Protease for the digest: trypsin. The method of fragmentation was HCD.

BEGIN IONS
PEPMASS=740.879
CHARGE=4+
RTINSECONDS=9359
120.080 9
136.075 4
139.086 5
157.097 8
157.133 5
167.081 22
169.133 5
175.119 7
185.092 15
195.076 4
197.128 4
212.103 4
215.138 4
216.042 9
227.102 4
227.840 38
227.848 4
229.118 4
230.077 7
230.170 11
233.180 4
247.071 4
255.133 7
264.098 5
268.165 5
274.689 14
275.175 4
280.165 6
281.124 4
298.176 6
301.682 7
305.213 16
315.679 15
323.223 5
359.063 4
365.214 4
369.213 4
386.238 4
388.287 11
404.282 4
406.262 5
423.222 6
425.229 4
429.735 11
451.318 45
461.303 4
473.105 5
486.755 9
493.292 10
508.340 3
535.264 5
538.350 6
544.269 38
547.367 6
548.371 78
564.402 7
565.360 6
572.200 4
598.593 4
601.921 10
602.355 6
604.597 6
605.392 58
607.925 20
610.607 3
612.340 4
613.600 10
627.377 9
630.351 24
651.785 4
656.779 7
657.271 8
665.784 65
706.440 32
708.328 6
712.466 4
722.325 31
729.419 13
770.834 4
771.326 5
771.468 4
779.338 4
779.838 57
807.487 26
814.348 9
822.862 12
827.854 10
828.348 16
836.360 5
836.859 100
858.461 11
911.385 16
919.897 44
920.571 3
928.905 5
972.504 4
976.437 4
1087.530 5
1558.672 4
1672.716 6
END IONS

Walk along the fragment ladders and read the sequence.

The precursor at m/z 740.879, charge 4+, has a neutral mass of 2959.487 Da.

In the y series, reading runs from the C-terminus and begins at water plus a proton (19.018):
y1 451.318: +432.300 = K(+304.21)
y2 548.371: +97.053 = P
y3 605.392: +57.021 = G
y4 706.440: +101.048 = T
y5 807.487: +101.047 = T
y6 920.571: +113.084 = L/I
Subtract the last y ion from the whole peptide (MH+): 2039.92 = an open gap

We read the b series from the N-terminus, starting from a proton (1.007):
b1 406.262: +405.255 = T with the terminal +304.21
b2 493.292: +87.030 = S
b3 630.351: +137.059 = H
b4 729.419: +99.068 = V
b5 858.461: +129.042 = E
b6 972.504: +114.043 = N
b7 1087.530: +115.026 = D
b(n) 1558.672: +471.142 = an open gap
b(n) 1672.716: +114.044 = N

Between the cleavages of b 1672.716 and y 920.571, by the precursor mass: 368.21 = an open gap

Sequence with mass gaps: [+304.2071]-TSHVEND(471.142 Da)N(368.21 Da)LTTGPK[+304.2071]. L is written for L/I.

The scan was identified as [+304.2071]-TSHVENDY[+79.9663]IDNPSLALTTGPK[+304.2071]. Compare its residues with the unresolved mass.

471.142: Y[+79.9663]ID, 471.141 by calculation
368.21: PSLA, 368.206 by calculation
Its calculated mass is 2959.483 Da, and the precursor gives 2959.487.

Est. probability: 99%
Assignments:
- 836.859: b(11) 2+
- 548.371: y(2)
- 665.784: b(8) 2+
- 605.392: y(3)
- 779.838: b(10) 2+
- 451.318: y(1)
- 919.897: b(13)-H2O 2+
- 544.269: b(7) 2+
- 706.440: y(4)
- 722.325: b(9) 2+
- 807.487: y(5)
- 630.351: b(3)
- 167.081: int PS-H2O
- 305.213: tag ion
- 828.348: b(11)-NH3 2+
- 185.092: int PS
- 315.679: b(3) 2+
- 274.689: y(2) 2+
- 729.419: b(4)
- 429.735: b(5) 2+
- 858.461: b(5)
- 827.854: b(11)-H2O 2+
- 493.292: b(2)
- 216.042: immonium Y(ph)
- 486.755: b(6) 2+
- 657.271: b(8)-NH3 2+
- 157.097: int PS-CO
- 656.779: b(8)-H2O 2+
- 230.077: int ND
- 298.176: int PSL
- 280.165: int PSL-H2O
- 602.355: a(3)
- 1672.716: b(11)
- 771.326: b(10)-NH3 2+
- 1087.530: b(7)
- 473.105: int NDY[+79.9663]
- 406.262: b(1)
- 535.264: b(7)-H2O 2+
- 928.905: b(13) 2+
- 972.504: b(6)
- 215.138: int LT
- 365.214: b(4) 2+
- 976.437: b(14)-H2O 2+
- 136.075: immonium Y
- 359.063: int DY[+79.9663]
- 197.128: int LT-H2O
- 612.340: b(3)-H2O
- 770.834: b(10)-H2O 2+
- 369.213: int PSLA
- 212.103: int NP
- 1558.672: b(10)
- 229.118: int VE
- 920.571: y(6)